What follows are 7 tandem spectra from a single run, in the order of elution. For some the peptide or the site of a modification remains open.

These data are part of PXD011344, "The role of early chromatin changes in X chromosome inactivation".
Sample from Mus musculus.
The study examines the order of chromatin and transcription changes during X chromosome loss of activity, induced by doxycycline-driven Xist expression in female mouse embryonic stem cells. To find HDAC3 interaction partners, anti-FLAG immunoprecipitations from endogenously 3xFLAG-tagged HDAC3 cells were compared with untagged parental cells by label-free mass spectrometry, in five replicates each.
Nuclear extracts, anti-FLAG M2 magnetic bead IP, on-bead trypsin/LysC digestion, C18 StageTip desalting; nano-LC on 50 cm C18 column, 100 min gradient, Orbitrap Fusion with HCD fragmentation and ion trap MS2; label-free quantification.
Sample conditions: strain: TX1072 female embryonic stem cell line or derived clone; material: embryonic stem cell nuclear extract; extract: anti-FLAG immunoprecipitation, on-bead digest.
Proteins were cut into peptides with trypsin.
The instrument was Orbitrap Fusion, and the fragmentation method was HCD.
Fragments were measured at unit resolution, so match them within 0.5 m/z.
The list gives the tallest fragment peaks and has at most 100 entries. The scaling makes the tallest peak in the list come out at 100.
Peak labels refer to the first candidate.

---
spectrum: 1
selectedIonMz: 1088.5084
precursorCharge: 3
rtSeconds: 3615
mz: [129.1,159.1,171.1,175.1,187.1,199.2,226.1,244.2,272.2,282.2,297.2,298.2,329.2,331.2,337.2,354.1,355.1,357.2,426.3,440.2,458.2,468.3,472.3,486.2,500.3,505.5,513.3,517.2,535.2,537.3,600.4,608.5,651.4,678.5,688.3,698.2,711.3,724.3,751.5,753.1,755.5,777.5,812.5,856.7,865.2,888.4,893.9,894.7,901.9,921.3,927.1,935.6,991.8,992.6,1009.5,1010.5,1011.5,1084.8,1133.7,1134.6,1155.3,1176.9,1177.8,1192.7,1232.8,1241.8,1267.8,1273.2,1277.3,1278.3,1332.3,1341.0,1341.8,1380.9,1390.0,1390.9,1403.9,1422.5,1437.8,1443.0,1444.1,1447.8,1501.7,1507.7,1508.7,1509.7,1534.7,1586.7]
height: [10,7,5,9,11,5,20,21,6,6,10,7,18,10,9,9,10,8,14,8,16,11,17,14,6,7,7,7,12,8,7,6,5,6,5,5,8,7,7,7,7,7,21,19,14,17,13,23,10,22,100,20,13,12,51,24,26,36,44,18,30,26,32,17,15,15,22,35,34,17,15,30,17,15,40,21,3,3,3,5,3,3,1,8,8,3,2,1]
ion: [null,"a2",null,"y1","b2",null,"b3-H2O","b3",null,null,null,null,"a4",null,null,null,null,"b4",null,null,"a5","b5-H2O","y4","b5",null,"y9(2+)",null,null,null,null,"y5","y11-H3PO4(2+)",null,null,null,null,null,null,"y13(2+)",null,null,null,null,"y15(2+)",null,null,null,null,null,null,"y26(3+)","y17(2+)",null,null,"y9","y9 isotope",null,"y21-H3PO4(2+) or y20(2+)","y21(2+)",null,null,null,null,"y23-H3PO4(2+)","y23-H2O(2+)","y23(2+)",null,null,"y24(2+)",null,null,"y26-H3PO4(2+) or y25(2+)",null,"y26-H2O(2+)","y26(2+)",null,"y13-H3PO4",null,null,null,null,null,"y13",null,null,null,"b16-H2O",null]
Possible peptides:
* GEGLEPQAESPSVLGTPISTHS[Phospho]PPSQQPEAR, high, 85%
* GEGLEPQAESPSVLGTPIS[Phospho]THSPPSQQPEAR, very low, 5%
The fragments leave the site open.
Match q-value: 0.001 | Order not shown by the fragments: G1-E2, P6-Q7, E9-S10, P11-L14, G15-T16, P17-I18, S19-S22, P23-Q26, P28-A30

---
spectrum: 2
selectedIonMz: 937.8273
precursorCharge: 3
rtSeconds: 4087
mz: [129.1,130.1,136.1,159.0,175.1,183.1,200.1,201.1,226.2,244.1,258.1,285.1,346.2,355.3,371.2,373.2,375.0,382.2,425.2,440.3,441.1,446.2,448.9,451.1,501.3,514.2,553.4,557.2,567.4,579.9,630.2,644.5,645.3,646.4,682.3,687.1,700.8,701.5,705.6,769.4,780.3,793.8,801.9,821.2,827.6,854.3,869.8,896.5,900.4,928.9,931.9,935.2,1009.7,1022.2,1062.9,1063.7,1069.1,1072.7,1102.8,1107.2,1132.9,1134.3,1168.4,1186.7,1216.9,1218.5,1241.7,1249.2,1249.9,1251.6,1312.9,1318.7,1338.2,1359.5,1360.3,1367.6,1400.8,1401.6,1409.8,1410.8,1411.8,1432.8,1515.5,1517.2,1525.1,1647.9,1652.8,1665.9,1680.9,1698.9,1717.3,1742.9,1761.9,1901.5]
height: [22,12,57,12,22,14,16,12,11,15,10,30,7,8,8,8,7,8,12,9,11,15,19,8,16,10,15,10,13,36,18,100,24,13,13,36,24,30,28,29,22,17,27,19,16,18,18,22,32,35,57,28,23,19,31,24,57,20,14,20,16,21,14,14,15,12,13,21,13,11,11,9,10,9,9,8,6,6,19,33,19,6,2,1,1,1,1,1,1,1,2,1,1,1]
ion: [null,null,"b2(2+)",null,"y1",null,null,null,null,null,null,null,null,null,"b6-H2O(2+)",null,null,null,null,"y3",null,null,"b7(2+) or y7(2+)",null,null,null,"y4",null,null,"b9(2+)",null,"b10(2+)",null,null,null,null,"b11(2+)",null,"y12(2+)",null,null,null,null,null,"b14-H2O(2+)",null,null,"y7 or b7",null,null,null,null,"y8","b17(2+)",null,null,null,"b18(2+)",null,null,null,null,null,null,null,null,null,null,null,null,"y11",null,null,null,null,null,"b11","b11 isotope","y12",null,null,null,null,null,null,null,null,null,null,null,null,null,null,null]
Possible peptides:
* NRFVELHFDELPSSELETILHKR as its M+2 isotope, very high, 99%
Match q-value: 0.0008 | Order not shown by the fragments: N1-R2, F3-D9, S13-E15, L16-E17, H21-K22

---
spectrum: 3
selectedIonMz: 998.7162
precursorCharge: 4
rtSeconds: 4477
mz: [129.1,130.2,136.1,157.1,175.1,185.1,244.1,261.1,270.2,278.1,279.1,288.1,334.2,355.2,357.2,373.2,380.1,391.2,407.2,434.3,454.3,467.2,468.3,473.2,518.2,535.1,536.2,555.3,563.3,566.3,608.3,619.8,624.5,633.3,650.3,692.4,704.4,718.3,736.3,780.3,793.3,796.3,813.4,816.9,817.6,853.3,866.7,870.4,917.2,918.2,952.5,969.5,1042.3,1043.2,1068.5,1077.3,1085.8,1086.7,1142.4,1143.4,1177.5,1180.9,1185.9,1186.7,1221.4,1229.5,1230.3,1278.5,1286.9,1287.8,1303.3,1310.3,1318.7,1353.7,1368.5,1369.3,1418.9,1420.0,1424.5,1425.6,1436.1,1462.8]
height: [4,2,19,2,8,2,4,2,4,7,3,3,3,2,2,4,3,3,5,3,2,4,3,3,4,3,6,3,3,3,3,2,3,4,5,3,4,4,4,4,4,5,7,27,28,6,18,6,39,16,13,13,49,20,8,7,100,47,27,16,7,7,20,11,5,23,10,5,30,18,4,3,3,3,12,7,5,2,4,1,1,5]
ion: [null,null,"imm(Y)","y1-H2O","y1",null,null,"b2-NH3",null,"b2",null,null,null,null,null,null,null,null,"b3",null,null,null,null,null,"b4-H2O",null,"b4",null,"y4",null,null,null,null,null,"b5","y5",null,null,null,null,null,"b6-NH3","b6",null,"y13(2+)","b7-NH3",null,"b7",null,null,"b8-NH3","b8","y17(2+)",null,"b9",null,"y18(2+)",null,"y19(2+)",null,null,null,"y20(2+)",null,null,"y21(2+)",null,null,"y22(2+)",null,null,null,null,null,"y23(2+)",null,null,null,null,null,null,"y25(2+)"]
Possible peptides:
* YNEENYGVVSTYDSSLSSYTVPLERDN[Deamidated]SEEFLKR, low, 55%
* other, low, 45%

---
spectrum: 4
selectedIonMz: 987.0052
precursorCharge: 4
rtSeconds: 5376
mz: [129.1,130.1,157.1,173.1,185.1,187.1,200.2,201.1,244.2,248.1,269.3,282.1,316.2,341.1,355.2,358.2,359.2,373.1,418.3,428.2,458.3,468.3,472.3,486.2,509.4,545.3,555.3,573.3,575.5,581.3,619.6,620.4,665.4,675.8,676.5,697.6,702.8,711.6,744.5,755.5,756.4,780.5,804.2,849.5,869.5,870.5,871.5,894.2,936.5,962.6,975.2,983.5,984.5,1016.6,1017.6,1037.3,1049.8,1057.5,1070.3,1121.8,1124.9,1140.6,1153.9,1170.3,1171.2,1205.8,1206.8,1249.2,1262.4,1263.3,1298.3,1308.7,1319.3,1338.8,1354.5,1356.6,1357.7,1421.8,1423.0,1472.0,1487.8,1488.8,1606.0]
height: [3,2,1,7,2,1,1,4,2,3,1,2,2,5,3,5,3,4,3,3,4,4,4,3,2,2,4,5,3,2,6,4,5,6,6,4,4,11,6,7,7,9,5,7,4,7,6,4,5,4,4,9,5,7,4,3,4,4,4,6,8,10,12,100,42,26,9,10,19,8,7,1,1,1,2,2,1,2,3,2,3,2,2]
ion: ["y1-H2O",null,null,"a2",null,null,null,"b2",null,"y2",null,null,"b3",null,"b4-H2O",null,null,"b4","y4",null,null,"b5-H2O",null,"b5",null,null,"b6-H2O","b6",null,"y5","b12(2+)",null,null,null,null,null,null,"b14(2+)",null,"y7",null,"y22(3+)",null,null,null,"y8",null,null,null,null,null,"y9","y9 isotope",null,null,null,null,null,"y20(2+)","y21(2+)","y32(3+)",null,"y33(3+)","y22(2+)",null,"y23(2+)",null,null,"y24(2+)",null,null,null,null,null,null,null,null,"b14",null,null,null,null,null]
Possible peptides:
* SIDGLSPDKPLNLALAPCNSTGREPDLSVLDSSYGITK as its M+1 isotope, very low, 35%
* other, moderate, 65%

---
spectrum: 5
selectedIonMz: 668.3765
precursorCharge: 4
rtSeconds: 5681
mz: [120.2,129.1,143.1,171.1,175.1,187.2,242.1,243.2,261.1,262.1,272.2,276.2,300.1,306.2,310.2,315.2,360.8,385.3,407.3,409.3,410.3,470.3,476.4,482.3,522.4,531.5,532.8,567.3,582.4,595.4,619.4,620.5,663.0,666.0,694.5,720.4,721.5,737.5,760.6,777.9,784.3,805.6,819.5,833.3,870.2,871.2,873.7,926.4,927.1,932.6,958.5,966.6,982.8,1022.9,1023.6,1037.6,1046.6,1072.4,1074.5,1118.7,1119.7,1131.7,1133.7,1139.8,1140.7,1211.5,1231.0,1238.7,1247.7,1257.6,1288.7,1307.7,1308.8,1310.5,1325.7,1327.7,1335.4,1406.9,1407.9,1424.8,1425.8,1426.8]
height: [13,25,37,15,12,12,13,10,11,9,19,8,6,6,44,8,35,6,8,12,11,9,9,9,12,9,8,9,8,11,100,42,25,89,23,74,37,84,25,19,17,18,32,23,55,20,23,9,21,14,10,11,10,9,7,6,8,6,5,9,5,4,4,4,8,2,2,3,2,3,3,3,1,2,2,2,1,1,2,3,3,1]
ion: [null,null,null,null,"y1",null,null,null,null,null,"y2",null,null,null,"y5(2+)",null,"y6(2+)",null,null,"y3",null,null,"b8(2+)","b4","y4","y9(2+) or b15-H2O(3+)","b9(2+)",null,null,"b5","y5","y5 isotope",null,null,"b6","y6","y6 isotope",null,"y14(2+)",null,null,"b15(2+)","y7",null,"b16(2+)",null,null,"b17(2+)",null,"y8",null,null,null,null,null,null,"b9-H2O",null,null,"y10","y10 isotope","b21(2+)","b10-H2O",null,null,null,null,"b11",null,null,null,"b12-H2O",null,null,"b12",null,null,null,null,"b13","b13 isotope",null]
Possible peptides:
* ELKE[Dehydrated]LVKELSSSVQGELVTPLHPR, low, 45%
* ELKELVKE[Dehydrated]LSSSVQGELVTPLHPR, very low, 35%
* E[Dehydrated]LKELVKELSSSVQGELVTPLHPR, very low, 5%
* other, very low, 15%
The fragments leave the site open.

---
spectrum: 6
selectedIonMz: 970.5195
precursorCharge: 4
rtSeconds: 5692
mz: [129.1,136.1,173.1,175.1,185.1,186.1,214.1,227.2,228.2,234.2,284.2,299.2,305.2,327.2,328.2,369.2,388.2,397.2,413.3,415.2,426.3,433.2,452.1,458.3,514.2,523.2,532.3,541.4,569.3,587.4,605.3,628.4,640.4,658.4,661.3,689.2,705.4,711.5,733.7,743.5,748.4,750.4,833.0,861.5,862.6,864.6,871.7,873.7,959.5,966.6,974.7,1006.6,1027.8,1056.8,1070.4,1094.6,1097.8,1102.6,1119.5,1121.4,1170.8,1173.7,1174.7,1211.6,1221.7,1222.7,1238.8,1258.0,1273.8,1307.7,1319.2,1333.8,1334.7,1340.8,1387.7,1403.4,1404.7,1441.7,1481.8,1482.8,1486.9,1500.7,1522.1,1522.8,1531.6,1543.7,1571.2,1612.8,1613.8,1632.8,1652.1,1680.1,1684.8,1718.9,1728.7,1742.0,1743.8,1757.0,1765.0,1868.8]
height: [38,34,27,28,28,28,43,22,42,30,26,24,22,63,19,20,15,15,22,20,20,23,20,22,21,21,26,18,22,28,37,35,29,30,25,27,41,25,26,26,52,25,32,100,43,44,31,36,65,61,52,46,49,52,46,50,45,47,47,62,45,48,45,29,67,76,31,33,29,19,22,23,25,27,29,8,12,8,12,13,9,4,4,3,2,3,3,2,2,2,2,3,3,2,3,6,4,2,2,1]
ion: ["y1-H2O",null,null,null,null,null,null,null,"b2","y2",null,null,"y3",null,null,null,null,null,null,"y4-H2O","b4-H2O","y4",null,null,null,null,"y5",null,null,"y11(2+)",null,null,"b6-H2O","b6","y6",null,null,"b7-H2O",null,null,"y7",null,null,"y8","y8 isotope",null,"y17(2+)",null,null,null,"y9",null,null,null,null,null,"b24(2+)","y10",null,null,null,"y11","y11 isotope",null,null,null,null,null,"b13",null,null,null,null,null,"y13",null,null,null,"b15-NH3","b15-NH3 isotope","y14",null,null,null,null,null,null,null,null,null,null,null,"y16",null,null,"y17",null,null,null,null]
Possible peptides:
* VQSETIATAGSEVPKAPAASAVAGPTVDVAQLLSEVQASK as its M+1 isotope, high, 90%
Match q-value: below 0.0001 | Order not shown by the fragments: V1-Q2, S3-I6, A7-V13, P14-A23, P25-T26, D28-V29, S39-K40

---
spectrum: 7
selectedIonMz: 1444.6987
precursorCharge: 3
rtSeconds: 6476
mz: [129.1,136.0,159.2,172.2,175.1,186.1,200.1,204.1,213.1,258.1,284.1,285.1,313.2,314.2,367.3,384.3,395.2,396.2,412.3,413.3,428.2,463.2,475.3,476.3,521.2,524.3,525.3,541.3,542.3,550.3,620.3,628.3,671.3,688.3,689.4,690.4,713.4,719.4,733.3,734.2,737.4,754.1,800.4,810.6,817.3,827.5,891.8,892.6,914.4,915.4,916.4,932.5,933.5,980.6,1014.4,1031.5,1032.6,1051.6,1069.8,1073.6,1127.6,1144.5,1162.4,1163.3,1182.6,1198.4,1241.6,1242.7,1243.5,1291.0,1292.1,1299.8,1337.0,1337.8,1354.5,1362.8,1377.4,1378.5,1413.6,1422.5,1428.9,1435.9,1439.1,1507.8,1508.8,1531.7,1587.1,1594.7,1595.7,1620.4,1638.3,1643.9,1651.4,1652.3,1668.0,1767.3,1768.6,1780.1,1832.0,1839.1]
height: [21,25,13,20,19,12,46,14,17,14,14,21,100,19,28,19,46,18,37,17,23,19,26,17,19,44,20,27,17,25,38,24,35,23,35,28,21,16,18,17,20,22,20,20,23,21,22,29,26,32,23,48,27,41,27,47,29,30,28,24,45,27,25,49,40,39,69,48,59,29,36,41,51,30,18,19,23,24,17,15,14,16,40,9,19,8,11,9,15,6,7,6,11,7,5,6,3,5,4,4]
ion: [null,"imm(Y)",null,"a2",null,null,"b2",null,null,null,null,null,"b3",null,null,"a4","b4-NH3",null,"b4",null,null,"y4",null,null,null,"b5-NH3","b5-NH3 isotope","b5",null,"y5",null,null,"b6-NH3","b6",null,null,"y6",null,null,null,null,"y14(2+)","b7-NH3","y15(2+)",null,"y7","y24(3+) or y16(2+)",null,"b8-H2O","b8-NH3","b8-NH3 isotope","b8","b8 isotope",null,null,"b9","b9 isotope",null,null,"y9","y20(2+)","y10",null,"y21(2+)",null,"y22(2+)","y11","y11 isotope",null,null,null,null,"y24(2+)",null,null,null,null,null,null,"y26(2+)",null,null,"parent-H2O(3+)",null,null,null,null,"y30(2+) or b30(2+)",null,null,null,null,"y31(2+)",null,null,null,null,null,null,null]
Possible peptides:
* QALVEFEDVLGACNAVNYAADNQ[Deamidated]IYIAGHPAFVNYSTSQK, very low, 30%
* QALVEFEDVLGACNAVNYAADN[Deamidated]QIYIAGHPAFVNYSTSQK, very low, 25%
* QALVEFEDVLGACNAVNYAADNQIYIAGHPAFVNYSTSQK as its M+1 isotope, very low, 15%
* QALVEFEDVLGACNAVN[Deamidated]YAADNQIYIAGHPAFVNYSTSQK, very low, 5%
* other, very low, 25%